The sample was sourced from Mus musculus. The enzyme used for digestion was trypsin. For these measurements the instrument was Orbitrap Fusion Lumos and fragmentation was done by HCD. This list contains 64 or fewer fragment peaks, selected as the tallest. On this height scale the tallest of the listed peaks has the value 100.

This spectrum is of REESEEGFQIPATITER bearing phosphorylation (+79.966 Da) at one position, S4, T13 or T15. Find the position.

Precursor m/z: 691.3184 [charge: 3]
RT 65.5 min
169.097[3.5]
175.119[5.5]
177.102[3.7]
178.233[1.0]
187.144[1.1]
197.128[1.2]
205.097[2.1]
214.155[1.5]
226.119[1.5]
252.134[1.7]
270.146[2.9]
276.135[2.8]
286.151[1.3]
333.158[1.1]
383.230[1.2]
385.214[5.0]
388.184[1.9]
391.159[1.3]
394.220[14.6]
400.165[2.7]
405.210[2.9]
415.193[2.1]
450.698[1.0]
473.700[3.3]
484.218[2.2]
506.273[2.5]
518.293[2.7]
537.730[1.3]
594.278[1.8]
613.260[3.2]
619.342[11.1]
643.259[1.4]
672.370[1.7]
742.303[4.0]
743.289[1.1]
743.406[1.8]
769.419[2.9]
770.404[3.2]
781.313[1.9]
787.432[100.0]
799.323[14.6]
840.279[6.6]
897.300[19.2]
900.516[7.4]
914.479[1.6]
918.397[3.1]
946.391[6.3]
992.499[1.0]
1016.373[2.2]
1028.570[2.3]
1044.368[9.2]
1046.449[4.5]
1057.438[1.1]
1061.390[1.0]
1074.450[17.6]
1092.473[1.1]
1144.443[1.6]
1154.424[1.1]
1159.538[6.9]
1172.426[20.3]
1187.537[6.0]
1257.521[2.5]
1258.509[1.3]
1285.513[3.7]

Fits S4, not T13: y7 at 787.432, b7 at 897.300 and b9 at 1172.426. Localization to S4 is in line with y7 at 787.432, b7 at 897.300 and b9 at 1172.426; localization to T15 is not. Position of the modification: S4. Written out: REES(ph)EEGFQIPATITER.

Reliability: confident
Labelled peaks: int PA at 169.10; y1 at 175.12; int GF-CO at 177.10; int GF at 205.10; int PAT-H2O at 252.13; int PAT at 270.15; int FQ at 276.14; b2 at 286.15; int GFQ at 333.16; int IPAT at 383.23; y7-H2O^2 at 385.21; y3-NH3 at 388.18; y7^2 at 394.22; b7-H3PO4^2 at 400.17; y3 at 405.21; b3 at 415.19; b8-H3PO4^2 at 473.70; b4-H3PO4 at 484.22; y9-NH3^2 at 506.27; y4 at 518.29; b9-H3PO4^2 at 537.73; b5-H3PO4 at 613.26; y5 at 619.34; b10^2 at 643.26; y6-H2O at 672.37; b6-H3PO4 at 742.30; y7-H2O at 769.42; y7-NH3 at 770.40; y7 at 787.43; b7-H3PO4 at 799.32; b6 at 840.28; b7 at 897.30; y8 at 900.52; b8-H3PO4 at 946.39; a8 at 1016.37; y9 at 1028.57; b8 at 1044.37; b9-H3PO4 at 1074.45; b9-H2O at 1154.42; b9 at 1172.43; b10-H3PO4 at 1187.54; a10 at 1257.52; b10 at 1285.51